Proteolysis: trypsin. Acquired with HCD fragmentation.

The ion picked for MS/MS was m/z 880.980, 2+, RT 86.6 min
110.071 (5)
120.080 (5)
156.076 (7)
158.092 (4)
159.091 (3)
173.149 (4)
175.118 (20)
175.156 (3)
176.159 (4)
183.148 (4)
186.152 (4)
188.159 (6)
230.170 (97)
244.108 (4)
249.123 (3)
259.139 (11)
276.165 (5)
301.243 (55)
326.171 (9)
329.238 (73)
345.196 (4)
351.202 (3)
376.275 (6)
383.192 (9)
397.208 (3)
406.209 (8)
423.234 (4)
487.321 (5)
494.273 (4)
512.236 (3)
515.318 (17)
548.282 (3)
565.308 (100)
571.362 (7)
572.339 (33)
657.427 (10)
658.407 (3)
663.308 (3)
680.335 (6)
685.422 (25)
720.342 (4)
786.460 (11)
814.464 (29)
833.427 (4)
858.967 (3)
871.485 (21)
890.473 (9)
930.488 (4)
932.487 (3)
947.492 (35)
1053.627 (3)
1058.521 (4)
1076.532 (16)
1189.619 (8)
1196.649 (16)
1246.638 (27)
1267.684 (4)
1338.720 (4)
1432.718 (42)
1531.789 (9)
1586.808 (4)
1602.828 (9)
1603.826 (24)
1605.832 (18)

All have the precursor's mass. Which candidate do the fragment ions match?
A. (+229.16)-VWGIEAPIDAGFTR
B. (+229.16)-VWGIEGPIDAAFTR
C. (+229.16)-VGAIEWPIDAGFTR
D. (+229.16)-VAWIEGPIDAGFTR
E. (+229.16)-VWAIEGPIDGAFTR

Candidate B: (+229.16)-VWGIEGPIDAAFTR. Matched b and y ions: 14 for A, 21 for B, 6 for C, 6 for D and 10 for E.

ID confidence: 99%
Assigned peaks:
m/z 175.118: y(1)
m/z 276.165: y(2)
m/z 423.234: y(3)
m/z 494.273: y(4)
m/z 565.308: y(5)
m/z 680.335: y(6)
m/z 890.473: y(8)
m/z 947.492: y(9)
m/z 1076.532: y(10)
m/z 1189.619: y(11)
m/z 1246.638: y(12)
m/z 1432.718: y(13)
m/z 329.238: b(1)
m/z 515.318: b(2)
m/z 572.339: b(3)
m/z 685.422: b(4)
m/z 814.464: b(5)
m/z 871.485: b(6)
m/z 1196.649: b(9)
m/z 1267.684: b(10)
m/z 1338.720: b(11)
m/z 158.092: y(1)-17
m/z 259.139: y(2)-17
m/z 406.209: y(3)-17
m/z 548.282: y(5)-17
m/z 663.308: y(6)-17
m/z 1058.521: y(10)-18
m/z 301.243: a(1)
m/z 487.321: a(2)
m/z 657.427: a(4)
m/z 244.108: int(WG)
m/z 249.123: int(FT)
m/z 326.171: int(PID)
m/z 383.192: int(GPID)
m/z 397.208: int(IEGP)
m/z 120.080: imm. F
m/z 159.091: imm. W
m/z 230.170: whole tag